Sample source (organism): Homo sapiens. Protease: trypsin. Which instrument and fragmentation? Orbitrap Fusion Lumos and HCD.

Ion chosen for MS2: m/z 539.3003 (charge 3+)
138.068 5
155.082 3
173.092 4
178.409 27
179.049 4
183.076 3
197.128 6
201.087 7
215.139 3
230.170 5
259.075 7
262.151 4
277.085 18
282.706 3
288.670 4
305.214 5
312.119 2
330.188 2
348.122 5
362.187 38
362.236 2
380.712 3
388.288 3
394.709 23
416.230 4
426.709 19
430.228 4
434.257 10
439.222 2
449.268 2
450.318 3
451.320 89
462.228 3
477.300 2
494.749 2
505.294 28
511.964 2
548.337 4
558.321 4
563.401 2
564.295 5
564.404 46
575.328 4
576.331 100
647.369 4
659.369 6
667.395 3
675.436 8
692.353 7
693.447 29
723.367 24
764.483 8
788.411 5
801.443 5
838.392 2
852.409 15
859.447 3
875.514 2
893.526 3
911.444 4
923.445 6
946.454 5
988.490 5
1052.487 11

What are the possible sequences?
(+304.21)-EAAM(+15.99)EAEIK(+304.21)
Certainty: very strong

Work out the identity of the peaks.
173.092 = int(EA-CO), 183.076 = int(EA-H2O), 201.087 = int(EA), 259.075 = int(M(+15.99)E-H2O), 277.085 = int(M(+15.99)E), 282.706 = y2++, 305.214 = whole tag, 348.122 = int(AM(+15.99)E), 434.257 = b1, 451.320 = y1, 477.300 = a2, 505.294 = b2, 548.337 = a3, 558.321 = b3-H2O, 564.404 = y2, 576.331 = b3, 659.369 = b4-CH4SO, 675.436 = y3-H2O, 693.447 = y3, 723.367 = b4, 764.483 = y4, 788.411 = b5-CH4SO, 852.409 = b5, 859.447 = b6-CH4SO, 875.514 = y5-H2O, 893.526 = y5, 923.445 = b6, 988.490 = b7-CH4SO, 1052.487 = b7

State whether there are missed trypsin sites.
Count: 0.

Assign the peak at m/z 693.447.
That peak, m/z 693.447, is y3: the last 3 residues (EIK), charge 1+.

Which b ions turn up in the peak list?
b1, b2, b3, b4, b5, b6 and b7.